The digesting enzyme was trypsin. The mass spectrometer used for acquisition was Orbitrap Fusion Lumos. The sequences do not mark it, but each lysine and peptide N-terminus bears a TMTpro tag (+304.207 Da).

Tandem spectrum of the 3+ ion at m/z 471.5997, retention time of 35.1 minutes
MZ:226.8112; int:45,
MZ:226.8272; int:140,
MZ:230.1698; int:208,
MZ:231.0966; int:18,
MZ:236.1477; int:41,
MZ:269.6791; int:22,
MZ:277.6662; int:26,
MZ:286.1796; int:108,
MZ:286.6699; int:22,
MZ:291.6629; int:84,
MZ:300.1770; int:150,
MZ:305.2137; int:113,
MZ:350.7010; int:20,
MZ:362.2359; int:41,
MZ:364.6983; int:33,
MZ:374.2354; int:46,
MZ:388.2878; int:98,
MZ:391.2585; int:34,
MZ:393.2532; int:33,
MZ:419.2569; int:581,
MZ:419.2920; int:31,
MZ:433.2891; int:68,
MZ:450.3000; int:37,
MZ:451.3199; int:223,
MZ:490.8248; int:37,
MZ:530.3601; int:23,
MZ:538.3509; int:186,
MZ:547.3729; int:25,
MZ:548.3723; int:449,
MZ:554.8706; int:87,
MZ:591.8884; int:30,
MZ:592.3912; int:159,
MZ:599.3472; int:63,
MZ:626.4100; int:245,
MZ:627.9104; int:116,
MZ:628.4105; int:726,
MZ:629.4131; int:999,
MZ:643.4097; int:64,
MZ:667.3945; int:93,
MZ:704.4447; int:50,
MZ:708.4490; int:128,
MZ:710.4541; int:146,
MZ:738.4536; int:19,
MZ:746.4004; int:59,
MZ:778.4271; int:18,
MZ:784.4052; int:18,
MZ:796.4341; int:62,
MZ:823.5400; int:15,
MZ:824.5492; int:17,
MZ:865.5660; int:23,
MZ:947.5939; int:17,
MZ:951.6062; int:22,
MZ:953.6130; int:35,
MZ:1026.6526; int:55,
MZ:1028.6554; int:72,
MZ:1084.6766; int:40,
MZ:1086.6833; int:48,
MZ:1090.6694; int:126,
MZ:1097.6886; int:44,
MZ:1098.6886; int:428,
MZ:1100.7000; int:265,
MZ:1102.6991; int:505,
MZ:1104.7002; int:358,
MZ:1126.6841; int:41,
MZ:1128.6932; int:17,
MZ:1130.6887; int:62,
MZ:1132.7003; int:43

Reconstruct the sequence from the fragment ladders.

The precursor sits at m/z 471.5997 with charge 3+, so the neutral mass is 1411.777 Da.

In the y series, reading runs from the C-terminus and begins at water plus a proton (19.018):
y1 451.3199: +432.3021 = K(+304.21)
y2 538.3509: +87.0310 = S
y3 667.3945: +129.0436 = E
y4 796.4341: +129.0396 = E
From the end of the y ladder to the whole peptide (MH+): 616.35 = a stretch that the mass alone does not identify

The b ions, taken from the N-terminus, build up from a proton (1.007):
b1 419.2569: +418.2496 = N with the terminal +304.21
b 746.4004: +327.1435 = a stretch that the mass alone does not identify
Difference between MH+ less water and the last b ion: 648.37 = a stretch that the mass alone does not identify

Joining the ladders at b 419.2569 and y 796.4341: 198.10 = perhaps P + T (order unknown)

These steps get as far as N[gap 198.10]EESK, leaving the gaps open.

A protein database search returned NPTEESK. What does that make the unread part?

The gap of 198.10 is PT, calculated 198.100.
The whole peptide comes to 1411.780 Da, against 1411.777 measured.

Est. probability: 0.98
Matched peaks: y2++ (269.6791) | whole tag (305.2137) | a1 (391.2585) | b1 (419.2569) | y1 (451.3199) | y2 (538.3509) | b3-H2O (599.3472) | y3 (667.3945) | b4 (746.4004) | y4-H2O (778.4271) | y4 (796.4341)